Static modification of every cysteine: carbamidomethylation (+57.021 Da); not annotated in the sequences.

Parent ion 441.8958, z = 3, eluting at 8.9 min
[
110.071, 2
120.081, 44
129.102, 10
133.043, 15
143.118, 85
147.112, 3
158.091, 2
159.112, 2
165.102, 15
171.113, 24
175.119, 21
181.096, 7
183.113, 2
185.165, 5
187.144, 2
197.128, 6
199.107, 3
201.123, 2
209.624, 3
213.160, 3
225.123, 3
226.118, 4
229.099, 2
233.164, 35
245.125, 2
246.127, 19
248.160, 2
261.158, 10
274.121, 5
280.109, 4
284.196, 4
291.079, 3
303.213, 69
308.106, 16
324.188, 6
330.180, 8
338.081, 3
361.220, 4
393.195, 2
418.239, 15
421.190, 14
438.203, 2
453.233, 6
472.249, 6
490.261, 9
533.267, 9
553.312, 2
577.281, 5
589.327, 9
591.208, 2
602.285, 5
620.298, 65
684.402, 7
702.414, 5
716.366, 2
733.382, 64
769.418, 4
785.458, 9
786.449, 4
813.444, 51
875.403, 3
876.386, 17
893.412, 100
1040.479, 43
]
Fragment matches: {"y1": 175.12, "y2": 303.21, "y3": 418.24, "y3++": 209.62, "y4": 533.27, "y5": 620.30, "y6": 733.38, "y7": 893.41, "y8": 1040.48, "y9++": 577.28, "b2": 171.11, "b3": 284.20, "y1-NH3": 158.09, "y5-H2O": 602.29, "y7-H2O": 875.40, "y7-NH3": 876.39, "y7-H2O++": 438.20, "a2": 143.12, "internal-LS-H2O": 183.11, "internal-VL-CO": 185.17, "internal-LS": 201.12, "internal-VL": 213.16, "internal-LF-CO": 233.16, "internal-CL-CO": 246.13, "internal-LF": 261.16, "internal-CL": 274.12, "internal-FC-CO": 280.11, "internal-FC": 308.11, "internal-LFC": 421.19, "immonium F": 120.08, "immonium C(cam)": 133.04}
Plausible peptides:
* AVLFCLSDDKR | very high, 99%
Modified residues: only the fixed ones | Calculated monoisotopic mass: 1322.6653 Da | Precursor error: +0.2 ppm | Explained intensity: 78% | Backbone bonds with an ion: 9 of 10 | Observed mass: 1322.666 Da

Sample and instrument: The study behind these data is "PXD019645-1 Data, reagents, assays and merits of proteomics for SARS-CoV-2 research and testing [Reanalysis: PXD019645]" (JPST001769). The enzyme used for digestion was trypsin. Spectra from Orbitrap Fusion Lumos.